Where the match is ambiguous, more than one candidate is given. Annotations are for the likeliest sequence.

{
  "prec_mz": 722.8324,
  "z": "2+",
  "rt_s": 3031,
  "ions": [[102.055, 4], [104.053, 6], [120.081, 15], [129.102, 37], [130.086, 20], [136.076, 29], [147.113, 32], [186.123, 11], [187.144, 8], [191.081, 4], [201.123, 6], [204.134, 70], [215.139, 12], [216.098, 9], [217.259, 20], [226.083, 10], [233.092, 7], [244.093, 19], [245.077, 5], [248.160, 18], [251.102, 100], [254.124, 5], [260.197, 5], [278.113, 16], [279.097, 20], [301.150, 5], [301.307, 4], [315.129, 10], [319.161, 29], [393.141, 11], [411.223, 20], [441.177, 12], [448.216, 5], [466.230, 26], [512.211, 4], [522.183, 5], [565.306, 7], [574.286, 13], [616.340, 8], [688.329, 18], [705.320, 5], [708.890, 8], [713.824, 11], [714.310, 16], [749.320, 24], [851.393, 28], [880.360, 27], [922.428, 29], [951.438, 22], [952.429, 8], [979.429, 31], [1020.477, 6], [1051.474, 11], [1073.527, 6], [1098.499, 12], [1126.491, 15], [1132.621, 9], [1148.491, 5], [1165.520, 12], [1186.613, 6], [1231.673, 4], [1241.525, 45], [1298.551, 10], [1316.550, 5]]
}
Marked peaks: [(147.113, "y1"), (204.134, "y2"), (319.161, "y3"), (466.230, "y4"), (565.306, "y5"), (749.320, "b6"), (880.360, "b7"), (979.429, "b8"), (1126.491, "b9"), (1241.525, "b10"), (1298.551, "b11"), (129.102, "y1-H2O"), (130.086, "y1-NH3"), (186.123, "y2-H2O"), (301.150, "y3-H2O"), (448.216, "y4-H2O"), (254.124, "b2-NH3"), (951.438, "a8"), (1098.499, "a9"), (713.824, "precursor-H2O^2"), (714.310, "precursor-NH3^2"), (102.055, "imm E"), (104.053, "imm M"), (120.081, "imm F"), (136.076, "imm Y")]
Peptide call: NREGYEMVFDGK
Assignment confidence: 0.99
Mods: none | Calculated monoisotopic mass: 1443.6453 Da | Mass error: +3.4 ppm | Share of listed intensity explained: 50% | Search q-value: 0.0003 | Taxon: Mus musculus | Order not shown by the fragments: N1-E6

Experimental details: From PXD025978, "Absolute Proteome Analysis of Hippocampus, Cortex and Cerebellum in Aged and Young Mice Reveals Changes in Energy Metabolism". Sample species: Mus musculus. The sample: strain: C57BL/10J; extract: SDS lysate, MED FASP LysC and trypsin digest. Enzyme used for proteolysis: trypsin. Precursors were fragmented using HCD; instrument: Q Exactive HF.